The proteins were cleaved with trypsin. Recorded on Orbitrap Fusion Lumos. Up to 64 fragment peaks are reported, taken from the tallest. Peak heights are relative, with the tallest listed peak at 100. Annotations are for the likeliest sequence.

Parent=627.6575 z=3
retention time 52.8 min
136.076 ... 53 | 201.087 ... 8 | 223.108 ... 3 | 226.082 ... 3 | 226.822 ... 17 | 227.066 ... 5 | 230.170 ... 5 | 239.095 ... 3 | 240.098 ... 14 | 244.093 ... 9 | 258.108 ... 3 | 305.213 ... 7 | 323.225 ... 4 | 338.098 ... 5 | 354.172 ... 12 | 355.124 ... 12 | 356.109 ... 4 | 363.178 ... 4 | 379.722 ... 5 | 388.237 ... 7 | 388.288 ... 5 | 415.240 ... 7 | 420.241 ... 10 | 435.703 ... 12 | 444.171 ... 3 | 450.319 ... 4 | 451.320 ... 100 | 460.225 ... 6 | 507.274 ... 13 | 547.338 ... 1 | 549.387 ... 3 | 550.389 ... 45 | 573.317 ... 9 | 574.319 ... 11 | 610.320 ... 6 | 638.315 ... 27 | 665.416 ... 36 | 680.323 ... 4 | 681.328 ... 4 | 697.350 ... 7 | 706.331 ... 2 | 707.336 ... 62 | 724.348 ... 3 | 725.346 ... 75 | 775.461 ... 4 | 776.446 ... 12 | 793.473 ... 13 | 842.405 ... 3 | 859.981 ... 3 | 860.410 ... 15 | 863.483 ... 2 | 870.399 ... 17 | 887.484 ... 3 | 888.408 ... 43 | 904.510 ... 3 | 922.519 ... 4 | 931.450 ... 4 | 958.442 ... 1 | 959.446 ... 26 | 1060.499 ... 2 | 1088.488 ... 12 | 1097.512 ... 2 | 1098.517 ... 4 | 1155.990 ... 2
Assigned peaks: 451.320 -> y1 +K[+304.2071], 550.389 -> y2 +V, 665.416 -> y3 +D, 793.473 -> y4 +Q, 922.519 -> y5 +E, 420.241 -> b1 +[+304.2071]-D, 507.274 -> b2 +S, 638.315 -> b3 +M, 725.346 -> b4 +S, 888.408 -> b5 +Y, 959.446 -> b6 +A, 1088.488 -> b7 +E, 775.461 -> y4-H2O, 776.446 -> y4-NH3, 388.237 -> y4-H2O 2+, 904.510 -> y5-H2O, 707.336 -> b4-H2O, 870.399 -> b5-H2O, 610.320 -> a3, 697.350 -> a4, 860.410 -> a5, 931.450 -> a6, 1060.499 -> a7, 201.087 -> AE internal, 240.098 -> EQ-H2O internal, 244.093 -> QD internal, 258.108 -> EQ internal, 444.171 -> AEQD internal, 136.076 -> Y immonium, 305.213 -> tag ion
Candidate sequences: {"[+304.2071]-DSMSYAEQDVK[+304.2071]": 0.99}
Mods: a TMTpro tag on the N-terminus and a TMTpro tag on K11
Calculated mass: 1879.9483 Da
Cleavages seen: 10 of 10
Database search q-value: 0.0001
Observed mass: 1879.951 Da
Order not fixed by the main ion series: none